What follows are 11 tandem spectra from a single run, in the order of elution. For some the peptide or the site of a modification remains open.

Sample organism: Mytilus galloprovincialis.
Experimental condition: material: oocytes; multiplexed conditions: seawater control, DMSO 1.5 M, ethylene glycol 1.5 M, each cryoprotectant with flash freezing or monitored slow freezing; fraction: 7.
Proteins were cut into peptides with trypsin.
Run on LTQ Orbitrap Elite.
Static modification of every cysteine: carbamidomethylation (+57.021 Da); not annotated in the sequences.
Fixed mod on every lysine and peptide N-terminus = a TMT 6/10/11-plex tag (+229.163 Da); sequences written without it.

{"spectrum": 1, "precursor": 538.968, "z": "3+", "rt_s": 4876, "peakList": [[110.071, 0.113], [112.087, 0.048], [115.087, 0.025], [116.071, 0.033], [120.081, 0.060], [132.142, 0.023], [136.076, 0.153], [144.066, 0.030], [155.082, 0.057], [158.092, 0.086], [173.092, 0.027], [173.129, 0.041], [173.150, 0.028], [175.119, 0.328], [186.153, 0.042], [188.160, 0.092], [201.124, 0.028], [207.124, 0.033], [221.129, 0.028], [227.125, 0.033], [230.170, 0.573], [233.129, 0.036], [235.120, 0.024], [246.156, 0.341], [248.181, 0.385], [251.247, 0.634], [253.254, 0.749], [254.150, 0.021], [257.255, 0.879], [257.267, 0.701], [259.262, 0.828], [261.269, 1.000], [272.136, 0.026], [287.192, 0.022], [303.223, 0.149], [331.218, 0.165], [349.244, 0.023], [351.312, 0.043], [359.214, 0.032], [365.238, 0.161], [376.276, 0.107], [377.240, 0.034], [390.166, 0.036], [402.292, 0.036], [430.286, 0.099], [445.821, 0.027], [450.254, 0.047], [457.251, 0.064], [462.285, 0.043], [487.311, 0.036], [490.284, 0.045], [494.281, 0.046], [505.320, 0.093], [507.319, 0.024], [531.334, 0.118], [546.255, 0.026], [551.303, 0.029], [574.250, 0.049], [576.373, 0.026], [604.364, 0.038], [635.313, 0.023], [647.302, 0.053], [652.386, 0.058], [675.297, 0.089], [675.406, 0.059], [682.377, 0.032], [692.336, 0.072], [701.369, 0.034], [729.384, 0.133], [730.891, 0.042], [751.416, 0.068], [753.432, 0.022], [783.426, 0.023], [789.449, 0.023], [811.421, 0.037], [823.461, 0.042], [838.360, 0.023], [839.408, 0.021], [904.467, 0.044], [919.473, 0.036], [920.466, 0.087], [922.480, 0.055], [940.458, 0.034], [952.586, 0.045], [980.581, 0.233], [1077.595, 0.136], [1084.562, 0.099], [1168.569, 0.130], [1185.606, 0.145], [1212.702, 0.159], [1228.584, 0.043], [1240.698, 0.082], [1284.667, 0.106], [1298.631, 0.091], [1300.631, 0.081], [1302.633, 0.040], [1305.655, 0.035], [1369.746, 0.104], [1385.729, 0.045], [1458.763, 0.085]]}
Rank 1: not identified
Observed mass: 1613.882 Da

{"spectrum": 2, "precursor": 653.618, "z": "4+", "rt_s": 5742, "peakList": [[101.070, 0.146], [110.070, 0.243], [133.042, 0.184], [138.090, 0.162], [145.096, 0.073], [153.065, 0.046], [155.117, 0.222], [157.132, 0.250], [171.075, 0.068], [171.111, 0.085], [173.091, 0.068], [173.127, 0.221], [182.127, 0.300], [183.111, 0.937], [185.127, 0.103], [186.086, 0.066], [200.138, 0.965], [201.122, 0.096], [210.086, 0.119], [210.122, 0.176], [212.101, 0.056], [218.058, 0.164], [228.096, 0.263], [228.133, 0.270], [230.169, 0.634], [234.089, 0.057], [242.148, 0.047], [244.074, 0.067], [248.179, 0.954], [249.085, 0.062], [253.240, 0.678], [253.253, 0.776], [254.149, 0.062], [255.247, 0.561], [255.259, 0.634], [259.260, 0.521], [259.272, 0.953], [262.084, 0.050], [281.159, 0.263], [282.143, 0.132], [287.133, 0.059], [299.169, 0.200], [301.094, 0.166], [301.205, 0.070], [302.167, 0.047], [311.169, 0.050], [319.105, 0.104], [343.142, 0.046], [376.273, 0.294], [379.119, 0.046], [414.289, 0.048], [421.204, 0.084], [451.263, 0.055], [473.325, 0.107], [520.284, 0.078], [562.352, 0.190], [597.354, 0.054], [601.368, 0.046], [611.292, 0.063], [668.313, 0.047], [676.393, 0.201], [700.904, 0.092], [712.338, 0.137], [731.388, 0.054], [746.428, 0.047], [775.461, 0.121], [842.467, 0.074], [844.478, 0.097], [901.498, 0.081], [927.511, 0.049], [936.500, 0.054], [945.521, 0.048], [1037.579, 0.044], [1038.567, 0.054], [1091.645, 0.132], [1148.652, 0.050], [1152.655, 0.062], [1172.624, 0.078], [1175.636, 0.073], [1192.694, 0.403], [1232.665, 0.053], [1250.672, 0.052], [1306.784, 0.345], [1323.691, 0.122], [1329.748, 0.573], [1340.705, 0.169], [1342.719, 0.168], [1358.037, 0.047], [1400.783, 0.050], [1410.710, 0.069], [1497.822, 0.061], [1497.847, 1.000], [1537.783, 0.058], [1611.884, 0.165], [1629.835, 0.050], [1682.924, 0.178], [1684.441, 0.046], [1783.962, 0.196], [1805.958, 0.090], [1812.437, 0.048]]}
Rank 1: no peptide assigned
Observed mass: 2610.443 Da

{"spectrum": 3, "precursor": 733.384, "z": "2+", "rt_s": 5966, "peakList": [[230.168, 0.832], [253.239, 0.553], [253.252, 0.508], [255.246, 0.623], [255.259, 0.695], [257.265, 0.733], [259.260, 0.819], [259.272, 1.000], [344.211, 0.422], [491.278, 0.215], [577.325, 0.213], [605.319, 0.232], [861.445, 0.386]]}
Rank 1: NFNPPMCK [60%]
Observed mass: 1464.753 Da
Peaks accounted for:
- y5, 861.45
- b1, 344.21
- b2, 491.28
- b3, 605.32
- a3, 577.33
- whole tag, 230.17

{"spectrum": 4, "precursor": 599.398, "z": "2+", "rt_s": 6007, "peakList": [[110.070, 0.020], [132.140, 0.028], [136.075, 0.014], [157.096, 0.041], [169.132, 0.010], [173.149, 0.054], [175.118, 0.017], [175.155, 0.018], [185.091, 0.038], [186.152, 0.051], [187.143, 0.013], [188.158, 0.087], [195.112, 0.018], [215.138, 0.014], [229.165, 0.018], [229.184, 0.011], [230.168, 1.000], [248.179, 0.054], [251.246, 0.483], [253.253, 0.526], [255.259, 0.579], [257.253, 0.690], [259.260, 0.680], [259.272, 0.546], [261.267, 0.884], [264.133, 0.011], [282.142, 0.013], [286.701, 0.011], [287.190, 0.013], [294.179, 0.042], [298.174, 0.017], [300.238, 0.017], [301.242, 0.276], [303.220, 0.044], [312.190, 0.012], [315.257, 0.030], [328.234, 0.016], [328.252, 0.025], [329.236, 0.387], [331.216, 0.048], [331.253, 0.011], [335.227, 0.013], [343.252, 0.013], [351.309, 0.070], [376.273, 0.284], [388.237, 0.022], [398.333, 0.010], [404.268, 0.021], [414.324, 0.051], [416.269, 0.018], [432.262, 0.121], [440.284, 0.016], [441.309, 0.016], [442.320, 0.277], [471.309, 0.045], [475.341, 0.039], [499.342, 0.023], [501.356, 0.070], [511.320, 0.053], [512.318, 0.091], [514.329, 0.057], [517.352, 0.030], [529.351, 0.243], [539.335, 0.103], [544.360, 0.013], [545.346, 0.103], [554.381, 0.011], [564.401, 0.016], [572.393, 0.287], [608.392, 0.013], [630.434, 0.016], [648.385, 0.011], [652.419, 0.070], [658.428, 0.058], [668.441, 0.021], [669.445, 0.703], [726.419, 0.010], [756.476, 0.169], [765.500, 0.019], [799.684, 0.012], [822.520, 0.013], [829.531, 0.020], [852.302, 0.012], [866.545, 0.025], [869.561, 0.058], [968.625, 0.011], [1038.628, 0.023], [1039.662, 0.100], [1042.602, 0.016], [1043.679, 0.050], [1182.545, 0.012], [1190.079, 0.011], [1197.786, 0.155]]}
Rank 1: VLSPPVK [90%]
Modified residues: only the fixed ones | Elemental formula: C51[13C]8H102N10[15N]2O13 | Cleavages seen: 6 of 6 | Protein: UDP-glucose:glycoprotein glucosyltransferase (MGAL_10B055210, A0A8B6CDP2) | Observed mass: 1196.781 Da
Peaks accounted for:
- y1, 376.27
- y2, 475.34
- y3, 572.39
- y4, 669.45
- y4++, 335.23
- y5, 756.48
- y6, 869.56
- b1, 329.24
- b2, 442.32
- b3, 529.35
- b6, 822.52
- y3-H2O, 554.38
- y4-NH3, 652.42
- b4-H2O, 608.39
- a1, 301.24
- a2, 414.32
- a3, 501.36
- precursor, 1197.79
- internal SPP-H2O, 264.13
- internal SPP, 282.14
- internal PPV, 294.18
- internal LSP, 298.17
- whole tag, 230.17

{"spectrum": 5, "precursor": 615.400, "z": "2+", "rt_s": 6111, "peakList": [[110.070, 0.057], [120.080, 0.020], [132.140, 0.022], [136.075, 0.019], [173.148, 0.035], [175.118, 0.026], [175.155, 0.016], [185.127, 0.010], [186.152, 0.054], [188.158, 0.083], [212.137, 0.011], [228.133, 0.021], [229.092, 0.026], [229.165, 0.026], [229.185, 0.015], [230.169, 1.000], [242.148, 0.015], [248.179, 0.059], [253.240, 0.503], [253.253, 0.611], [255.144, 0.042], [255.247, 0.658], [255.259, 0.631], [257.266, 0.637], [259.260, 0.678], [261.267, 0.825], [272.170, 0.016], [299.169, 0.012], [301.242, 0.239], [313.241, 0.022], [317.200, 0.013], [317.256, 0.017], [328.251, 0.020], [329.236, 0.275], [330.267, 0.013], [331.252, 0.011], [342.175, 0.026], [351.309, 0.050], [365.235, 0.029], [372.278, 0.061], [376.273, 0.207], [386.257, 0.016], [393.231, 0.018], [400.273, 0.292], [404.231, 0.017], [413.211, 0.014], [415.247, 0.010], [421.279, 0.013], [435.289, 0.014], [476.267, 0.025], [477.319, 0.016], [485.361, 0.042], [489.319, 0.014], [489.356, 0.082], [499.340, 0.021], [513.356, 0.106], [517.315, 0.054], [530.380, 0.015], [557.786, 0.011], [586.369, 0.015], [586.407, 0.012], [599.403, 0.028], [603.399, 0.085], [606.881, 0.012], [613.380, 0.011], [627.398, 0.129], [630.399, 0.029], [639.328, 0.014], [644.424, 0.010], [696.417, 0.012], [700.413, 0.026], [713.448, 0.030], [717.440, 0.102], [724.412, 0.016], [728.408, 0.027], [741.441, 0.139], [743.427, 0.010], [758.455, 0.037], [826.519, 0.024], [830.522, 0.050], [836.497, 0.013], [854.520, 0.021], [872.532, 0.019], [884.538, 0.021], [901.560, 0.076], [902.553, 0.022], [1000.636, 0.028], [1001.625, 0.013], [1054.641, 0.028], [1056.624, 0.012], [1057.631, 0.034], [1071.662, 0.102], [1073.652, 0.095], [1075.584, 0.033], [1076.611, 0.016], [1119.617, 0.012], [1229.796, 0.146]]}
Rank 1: VALNNLK [90%]
Modified residues: only the fixed ones | Elemental formula: C50[13C]8H102N12[15N]2O14 | Cleavages seen: 6 of 6 | Protein: Large ribosomal subunit protein uL15m (MGAL_10B033426, A0A8B6GCM0) | Observed mass: 1228.785 Da
Peaks accounted for:
- y1, 376.27
- y2, 489.36
- y3, 603.40
- y4, 717.44
- y5, 830.52
- y6, 901.56
- b1, 329.24
- b2, 400.27
- b3, 513.36
- b4, 627.40
- b5, 741.44
- b6, 854.52
- y3-NH3, 586.37
- y4-NH3, 700.41
- y6-NH3, 884.54
- b5-NH3, 724.41
- a1, 301.24
- a2, 372.28
- a3, 485.36
- a4, 599.40
- a5, 713.45
- precursor-NH3++, 606.88
- precursor, 1229.80
- internal ALN, 299.17
- internal LNN, 342.18
- internal ALNN, 413.21
- whole tag, 230.17

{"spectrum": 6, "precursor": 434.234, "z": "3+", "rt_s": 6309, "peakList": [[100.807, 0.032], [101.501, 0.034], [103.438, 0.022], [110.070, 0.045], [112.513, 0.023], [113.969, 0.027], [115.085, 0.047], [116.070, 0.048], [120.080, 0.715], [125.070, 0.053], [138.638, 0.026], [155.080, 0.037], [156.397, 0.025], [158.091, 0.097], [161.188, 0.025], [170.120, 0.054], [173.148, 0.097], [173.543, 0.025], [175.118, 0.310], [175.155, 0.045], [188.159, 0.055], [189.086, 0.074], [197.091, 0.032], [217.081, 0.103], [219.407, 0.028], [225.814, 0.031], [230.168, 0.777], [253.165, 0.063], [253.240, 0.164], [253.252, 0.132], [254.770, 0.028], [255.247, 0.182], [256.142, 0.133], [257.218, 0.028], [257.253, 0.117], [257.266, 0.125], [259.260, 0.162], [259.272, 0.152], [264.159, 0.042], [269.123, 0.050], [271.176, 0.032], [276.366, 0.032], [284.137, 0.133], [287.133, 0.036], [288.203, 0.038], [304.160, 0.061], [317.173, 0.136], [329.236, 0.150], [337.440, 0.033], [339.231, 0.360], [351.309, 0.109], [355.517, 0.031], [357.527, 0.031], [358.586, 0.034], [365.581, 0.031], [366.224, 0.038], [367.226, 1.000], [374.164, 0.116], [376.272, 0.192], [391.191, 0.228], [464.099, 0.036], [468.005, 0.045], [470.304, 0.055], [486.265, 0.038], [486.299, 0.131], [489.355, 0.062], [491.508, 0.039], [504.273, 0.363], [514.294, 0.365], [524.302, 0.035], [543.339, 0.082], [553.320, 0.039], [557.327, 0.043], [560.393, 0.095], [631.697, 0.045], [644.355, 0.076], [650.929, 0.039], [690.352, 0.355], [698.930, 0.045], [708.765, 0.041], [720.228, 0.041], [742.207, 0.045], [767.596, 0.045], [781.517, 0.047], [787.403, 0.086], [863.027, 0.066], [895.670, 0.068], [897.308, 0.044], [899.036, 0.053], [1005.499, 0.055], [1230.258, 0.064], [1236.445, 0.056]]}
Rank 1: HFPWLSER [98%]
Modified residues: only the fixed ones | Elemental formula: C59[13C]4H90N15[15N]O14 | Cleavages seen: 7 of 7 | Protein: Uncharacterized protein (MGAL_10B055462, A0A8B6GZE3) | Observed mass: 1299.680 Da
Peaks accounted for:
- y1, 175.12
- y2, 304.16
- y3, 391.19
- y4, 504.27
- y5, 690.35
- y6, 787.40
- b1, 367.23
- b2, 514.29
- y1-NH3, 158.09
- y2-NH3, 287.13
- y3-NH3, 374.16
- y4-H2O, 486.27
- a1, 339.23
- a2, 486.30
- internal SE-CO, 189.09
- internal SE, 217.08
- internal PW-CO, 256.14
- internal PW, 284.14
- H immonium, 110.07
- F immonium, 120.08
- whole tag, 230.17

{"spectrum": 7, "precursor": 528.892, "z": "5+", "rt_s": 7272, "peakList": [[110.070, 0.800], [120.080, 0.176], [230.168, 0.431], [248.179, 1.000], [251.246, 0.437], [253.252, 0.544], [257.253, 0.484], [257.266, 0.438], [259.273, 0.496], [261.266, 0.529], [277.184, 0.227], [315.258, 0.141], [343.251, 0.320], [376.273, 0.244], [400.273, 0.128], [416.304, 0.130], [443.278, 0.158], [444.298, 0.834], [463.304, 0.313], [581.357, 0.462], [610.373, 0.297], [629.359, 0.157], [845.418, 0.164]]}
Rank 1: not identified
Observed mass: 2639.424 Da

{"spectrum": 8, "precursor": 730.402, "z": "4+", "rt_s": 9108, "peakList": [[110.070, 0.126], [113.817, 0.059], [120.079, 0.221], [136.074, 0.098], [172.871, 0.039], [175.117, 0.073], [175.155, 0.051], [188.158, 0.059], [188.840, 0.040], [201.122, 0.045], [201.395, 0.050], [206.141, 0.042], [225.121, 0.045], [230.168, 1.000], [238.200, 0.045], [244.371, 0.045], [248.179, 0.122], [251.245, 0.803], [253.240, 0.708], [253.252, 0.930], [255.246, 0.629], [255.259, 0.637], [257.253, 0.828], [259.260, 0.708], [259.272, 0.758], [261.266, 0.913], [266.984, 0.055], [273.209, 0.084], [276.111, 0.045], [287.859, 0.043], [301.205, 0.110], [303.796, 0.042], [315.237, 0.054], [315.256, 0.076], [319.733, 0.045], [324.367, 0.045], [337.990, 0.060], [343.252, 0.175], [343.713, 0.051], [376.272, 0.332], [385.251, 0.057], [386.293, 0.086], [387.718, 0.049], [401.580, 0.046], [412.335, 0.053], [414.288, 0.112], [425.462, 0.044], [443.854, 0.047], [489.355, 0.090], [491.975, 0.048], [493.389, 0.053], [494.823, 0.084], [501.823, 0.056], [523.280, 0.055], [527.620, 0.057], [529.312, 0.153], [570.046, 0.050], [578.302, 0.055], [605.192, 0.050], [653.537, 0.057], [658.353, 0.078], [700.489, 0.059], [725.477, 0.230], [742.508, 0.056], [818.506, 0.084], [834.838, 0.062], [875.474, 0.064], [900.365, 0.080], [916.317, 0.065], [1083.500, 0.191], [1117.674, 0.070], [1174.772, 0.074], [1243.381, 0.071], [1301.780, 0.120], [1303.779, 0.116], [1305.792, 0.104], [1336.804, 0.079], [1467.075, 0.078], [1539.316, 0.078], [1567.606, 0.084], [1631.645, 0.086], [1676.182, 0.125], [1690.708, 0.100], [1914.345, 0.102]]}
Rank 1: ALDEFYDKNFNDFVPLRK [75%]
Observed mass: 2917.579 Da
Peaks accounted for:
- y1, 376.27
- y4, 742.51
- y6++, 494.82
- b1, 301.21
- b2, 414.29
- b3, 529.31
- b4, 658.35
- b7, 1083.50
- y4-NH3, 725.48
- a1, 273.21
- a2, 386.29
- F immonium, 120.08
- Y immonium, 136.07
- whole tag, 230.17

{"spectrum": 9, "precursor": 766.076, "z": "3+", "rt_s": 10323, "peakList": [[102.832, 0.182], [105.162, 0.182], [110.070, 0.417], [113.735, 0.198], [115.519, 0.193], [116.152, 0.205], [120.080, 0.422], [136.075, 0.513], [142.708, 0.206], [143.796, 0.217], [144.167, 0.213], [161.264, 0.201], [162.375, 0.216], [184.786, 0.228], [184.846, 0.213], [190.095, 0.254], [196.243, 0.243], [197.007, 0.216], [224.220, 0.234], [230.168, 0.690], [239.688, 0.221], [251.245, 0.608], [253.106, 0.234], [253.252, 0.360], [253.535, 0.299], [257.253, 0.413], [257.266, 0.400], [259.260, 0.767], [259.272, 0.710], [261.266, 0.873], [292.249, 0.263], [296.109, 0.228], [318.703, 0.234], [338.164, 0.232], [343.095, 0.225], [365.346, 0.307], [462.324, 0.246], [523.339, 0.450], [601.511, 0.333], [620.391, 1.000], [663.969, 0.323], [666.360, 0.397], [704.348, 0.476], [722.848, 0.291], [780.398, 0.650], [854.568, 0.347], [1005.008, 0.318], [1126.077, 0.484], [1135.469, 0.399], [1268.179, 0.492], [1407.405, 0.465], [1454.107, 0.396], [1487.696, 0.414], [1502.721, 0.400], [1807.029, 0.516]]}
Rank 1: AYTTGGYADTVFSLPFK [40%]
Observed mass: 2295.206 Da
Peaks accounted for:
- y2, 523.34
- y3, 620.39
- b4, 666.36
- b6, 780.40
- F immonium, 120.08
- Y immonium, 136.08
- whole tag, 230.17

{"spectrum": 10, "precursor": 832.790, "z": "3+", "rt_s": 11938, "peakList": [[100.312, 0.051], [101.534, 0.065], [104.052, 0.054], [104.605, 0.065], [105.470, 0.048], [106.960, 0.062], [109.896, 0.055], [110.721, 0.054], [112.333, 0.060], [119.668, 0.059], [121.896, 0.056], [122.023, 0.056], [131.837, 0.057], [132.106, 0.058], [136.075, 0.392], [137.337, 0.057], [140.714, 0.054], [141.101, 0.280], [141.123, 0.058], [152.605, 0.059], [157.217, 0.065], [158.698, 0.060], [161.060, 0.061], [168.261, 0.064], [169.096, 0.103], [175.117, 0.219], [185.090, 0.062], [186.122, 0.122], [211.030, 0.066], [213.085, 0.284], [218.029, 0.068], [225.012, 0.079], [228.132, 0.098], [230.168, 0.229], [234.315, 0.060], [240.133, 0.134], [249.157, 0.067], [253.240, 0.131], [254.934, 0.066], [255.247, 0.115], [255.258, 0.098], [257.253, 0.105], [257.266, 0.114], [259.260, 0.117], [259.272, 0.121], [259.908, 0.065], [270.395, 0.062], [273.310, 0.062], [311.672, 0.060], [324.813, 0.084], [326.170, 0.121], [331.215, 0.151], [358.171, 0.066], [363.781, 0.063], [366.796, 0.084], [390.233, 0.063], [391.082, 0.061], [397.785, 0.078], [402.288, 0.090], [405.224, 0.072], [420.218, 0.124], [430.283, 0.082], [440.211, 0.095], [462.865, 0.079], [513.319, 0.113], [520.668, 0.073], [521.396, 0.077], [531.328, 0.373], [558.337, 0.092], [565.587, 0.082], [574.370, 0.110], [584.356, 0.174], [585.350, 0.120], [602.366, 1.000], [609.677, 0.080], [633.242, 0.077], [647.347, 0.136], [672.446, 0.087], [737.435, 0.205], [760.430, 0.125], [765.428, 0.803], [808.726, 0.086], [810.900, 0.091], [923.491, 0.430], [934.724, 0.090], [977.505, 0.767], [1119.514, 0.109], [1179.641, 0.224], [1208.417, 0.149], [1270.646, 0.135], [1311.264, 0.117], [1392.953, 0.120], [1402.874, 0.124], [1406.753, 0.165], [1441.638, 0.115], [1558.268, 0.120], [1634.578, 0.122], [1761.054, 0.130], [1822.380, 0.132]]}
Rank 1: unassigned
Observed mass: 2495.348 Da

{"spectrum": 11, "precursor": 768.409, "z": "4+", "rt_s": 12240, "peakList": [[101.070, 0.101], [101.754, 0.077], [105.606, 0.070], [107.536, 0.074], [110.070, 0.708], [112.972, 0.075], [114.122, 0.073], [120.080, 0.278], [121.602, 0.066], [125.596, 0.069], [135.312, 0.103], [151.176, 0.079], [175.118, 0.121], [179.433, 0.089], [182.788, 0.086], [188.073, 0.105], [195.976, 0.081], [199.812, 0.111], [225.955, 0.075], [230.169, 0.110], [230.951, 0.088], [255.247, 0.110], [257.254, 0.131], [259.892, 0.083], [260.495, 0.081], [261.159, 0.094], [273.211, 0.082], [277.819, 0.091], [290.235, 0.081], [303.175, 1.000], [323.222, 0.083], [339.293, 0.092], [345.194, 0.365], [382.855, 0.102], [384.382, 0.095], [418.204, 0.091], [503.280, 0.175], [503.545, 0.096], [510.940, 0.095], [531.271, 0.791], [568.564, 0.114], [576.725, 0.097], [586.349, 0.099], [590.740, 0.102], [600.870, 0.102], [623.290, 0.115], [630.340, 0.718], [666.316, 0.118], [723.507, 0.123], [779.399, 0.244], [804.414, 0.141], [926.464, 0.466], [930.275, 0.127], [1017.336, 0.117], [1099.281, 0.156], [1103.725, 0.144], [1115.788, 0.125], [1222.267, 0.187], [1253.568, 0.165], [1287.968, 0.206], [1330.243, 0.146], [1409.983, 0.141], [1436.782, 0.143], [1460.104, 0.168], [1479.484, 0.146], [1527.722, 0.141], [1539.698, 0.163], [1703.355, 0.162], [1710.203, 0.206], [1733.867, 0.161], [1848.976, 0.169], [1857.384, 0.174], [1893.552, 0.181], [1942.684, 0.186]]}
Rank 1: unassigned
Observed mass: 3069.607 Da